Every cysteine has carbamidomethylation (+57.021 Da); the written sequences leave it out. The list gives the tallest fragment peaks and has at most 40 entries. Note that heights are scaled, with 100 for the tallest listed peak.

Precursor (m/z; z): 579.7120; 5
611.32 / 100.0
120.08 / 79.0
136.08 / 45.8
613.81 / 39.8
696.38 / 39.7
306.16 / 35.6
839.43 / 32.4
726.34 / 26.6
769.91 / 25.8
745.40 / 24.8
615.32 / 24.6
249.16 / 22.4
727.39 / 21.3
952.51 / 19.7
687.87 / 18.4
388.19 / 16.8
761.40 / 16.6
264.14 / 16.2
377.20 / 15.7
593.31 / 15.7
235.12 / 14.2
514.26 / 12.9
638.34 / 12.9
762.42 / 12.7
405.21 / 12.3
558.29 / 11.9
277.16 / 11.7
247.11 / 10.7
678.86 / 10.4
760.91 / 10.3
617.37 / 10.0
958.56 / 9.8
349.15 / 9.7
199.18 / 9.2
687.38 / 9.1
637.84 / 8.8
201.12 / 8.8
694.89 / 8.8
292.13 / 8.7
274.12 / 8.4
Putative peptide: EAFRAGLKVSFANFIQYLLDPHTEK (prob. 90%)
Calculated monoisotopic mass: 2893.5127 Da; Mass error: +3.8 ppm; Explained intensity: 82%; Bonds covered: 10 of 24; Protein match: Carbohydrate sulfotransferase 12 (CHST12, Q9NRB3); Location: 290-314; Precursor neutral mass: 2893.524 Da
Fragment matches:
| m/z | ion |
|---|---|
| 377.20 | y3 |
| 514.26 | y4 |
| 611.32 | y5 |
| 306.16 | y5^2 |
| 726.34 | y6 |
| 839.43 | y7 |
| 952.51 | y8 |
| 558.29 | y9^2 |
| 678.86 | y11^2 |
| 745.40 | b7 |
| 696.38 | b13^2 |
| 769.91 | b14^2 |
| 593.31 | y5-18 |
| 613.81 | y10-17^2 |
| 727.39 | b7-18 |
| 687.38 | b13-18^2 |
| 687.87 | b13-17^2 |
| 760.91 | b14-18^2 |
| 761.40 | b14-17^2 |
| 235.12 | int. PH |
| 249.16 | int. YL-28 |
| 264.14 | int. QY-28 |
| 277.16 | int. YL |
| 292.13 | int. QY |
| 405.21 | int. IQY |
| 120.08 | imm(F) |
| 136.08 | imm(Y) |

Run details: Biological source: Homo sapiens. Protein cleavage by trypsin. Fragmented by HCD.